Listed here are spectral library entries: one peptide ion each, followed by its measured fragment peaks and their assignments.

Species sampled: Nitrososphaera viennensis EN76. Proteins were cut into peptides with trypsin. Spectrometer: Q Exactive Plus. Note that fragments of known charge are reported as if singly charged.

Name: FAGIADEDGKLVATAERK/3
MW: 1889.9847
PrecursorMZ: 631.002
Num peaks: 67
131.089 12
136.076 24
143.118 319 internal GI-28
157.098 15
171.113 108 internal GI
175.119 37
186.124 101 internal GK
187.072 24 internal AD
191.118 999 a2
218.059 13
219.113 666 b2
223.398 20
242.150 109 internal AGI
245.077 24 internal DE
267.129 20
276.134 762 b3
276.163 16
301.149 29 internal DGK
303.214 93 y2
313.185 23 internal AGIA
361.223 316 a4
389.219 35 b4
430.199 13
431.143 39 internal ADED
432.257 69 y3
476.244 15
488.161 14
503.296 67 y4
527.212 17
533.248 194
547.282 46
594.337 36 y11(2+)
604.340 223 y5
616.255 42
646.350 25
649.854 18 y12-18(2+)
658.858 42 y12(2+)
659.371 16
662.291 30
675.378 599 y6
689.312 17
711.327 19
716.382 118 y13(2+)
717.295 163
729.346 70
774.444 479 y7
822.327 32
828.422 99 y16-17(2+)
879.343 214
883.368 49
887.528 499 y8
899.441 21
901.399 29
992.438 18
998.516 28
1072.642 161 y10
1079.453 20
1187.677 38 y11
1317.712 17
1336.225 15
1374.689 129
1431.753 47 y13
1502.780 811 y14
1544.780 73
1615.855 106 y15
1672.887 978 y16
1743.922 247 y17
Confidence: 0.99

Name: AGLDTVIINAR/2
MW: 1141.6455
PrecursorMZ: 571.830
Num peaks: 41
84.045 55
84.081 32
86.097 999 Imm-L/I
86.102 15
97.424 21
101.071 42 a2
105.066 16
107.050 13
110.071 18
112.548 13
120.081 24
129.066 38 b2
134.133 14
155.744 13
160.235 13
175.119 88 y1
175.322 14
183.112 27
217.082 39 internal DT
223.476 30
229.118 41 internal LD
242.150 39 b3
286.140 44 internal GLD
298.140 14
357.177 79 b4
360.197 99 y3
387.188 17 internal GLDT
411.223 19
443.661 16
456.255 19 y4-17
458.217 40 b5
473.284 242 y4
500.884 14
539.280 24 b6-18
585.372 70
586.366 587 y5
685.440 142 y6
755.479 20
786.487 233 y7
883.505 22 y8-18
901.511 288 y8
Confidence: 0.99

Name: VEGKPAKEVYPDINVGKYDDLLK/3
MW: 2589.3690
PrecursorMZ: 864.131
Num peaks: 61
186.124 999 internal GK
201.123 258 a2
213.087 112 internal PD
228.136 16 internal IN
229.118 291 b2
260.197 141 y2
286.140 54 b3
297.157 95 internal EGK-18
297.193 125 internal KPA
315.165 54 internal EGK
326.171 26 internal PDI
373.281 156 y3
396.225 19 b4-18
408.223 18
414.235 114 b4
426.235 40 internal PAKE
440.215 78 internal PDIN
476.256 21 y8(2+)
488.309 103 y4
507.207 16 internal YDDL
525.303 167 internal PAKEV
525.791 30 y9(2+)
582.817 23 y10(2+)
603.335 48 y5
657.344 38 b12(2+)
670.364 16
688.368 347 y12-17(2+)
692.329 28
710.421 17 b7
726.724 20
766.401 207 y6
770.902 99 b14(2+)
805.408 89
820.435 21 b15(2+)
820.948 32
826.932 47 y14(2+)
855.424 31
873.479 120
894.494 84 y7
900.450 41
938.528 100 b9
951.518 784 y8
1002.518 43
1005.539 31
1013.520 32
1050.579 103 y9
1051.596 40
1101.591 444 b10
1103.580 22
1164.620 225 y10
1277.710 247 y11
1313.673 191 b12
1392.726 57 y12
1489.794 901 y13
1491.782 51
1540.794 20 b14
1639.866 20 b15
1652.844 94 y14
1697.890 21
2177.150 640 y19
2590.384 473 precursor
Confidence: 0.99